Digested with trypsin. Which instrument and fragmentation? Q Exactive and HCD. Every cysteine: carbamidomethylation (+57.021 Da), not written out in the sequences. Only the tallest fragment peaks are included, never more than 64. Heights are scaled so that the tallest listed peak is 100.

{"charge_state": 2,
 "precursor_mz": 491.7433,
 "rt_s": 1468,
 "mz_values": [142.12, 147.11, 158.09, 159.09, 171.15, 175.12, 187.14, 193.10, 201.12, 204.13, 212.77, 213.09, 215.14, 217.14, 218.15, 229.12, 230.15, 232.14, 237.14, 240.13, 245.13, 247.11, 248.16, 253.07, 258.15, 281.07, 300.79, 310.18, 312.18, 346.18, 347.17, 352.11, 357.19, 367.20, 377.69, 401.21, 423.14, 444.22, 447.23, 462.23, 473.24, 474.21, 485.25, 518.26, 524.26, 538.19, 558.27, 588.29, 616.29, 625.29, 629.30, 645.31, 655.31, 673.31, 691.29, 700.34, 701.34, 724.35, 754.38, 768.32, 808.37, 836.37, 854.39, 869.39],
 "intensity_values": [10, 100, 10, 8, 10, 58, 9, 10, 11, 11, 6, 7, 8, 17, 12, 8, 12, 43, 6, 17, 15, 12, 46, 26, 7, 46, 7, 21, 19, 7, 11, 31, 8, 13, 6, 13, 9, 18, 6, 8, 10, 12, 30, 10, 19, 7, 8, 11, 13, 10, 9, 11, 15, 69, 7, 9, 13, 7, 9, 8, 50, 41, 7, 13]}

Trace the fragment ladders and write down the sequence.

At charge 2+, a precursor m/z of 491.7433 gives a neutral mass of 981.472 Da.

y ions read from the C-terminal end; the starting point is water plus a proton (19.018):
y1 147.11: +128.09 = K
y2 310.18: +163.07 = Y
y3 367.20: +57.02 = G
Final y -> MH+: 615.28 = an unresolved gap

We read the b series from the N-terminus, starting from a proton (1.007):
b ion 357.19: +356.18 = an unresolved gap
b ion 485.25: +128.06 = Q
b ion 616.29: +131.04 = M
b ion 673.31: +57.02 = G
b ion 836.37: +163.06 = Y
The last b ion falls 128.10 short of MH+ minus water, which corresponds to K

These singly charged ions give only part of the sequence: [356.18]QMGYK.

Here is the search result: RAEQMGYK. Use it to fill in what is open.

356.18: RAE, 356.181 by calculation
Peptide mass: 981.470 Da (calculated).

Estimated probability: 95%
Peaks accounted for: 147.11 = y1, 310.18 = y2, 357.19 = b3, 367.20 = y3, 485.25 = b4, 588.29 = a5, 616.29 = b5, 645.31 = a6, 673.31 = b6, 808.37 = y7-H2O, 836.37 = b7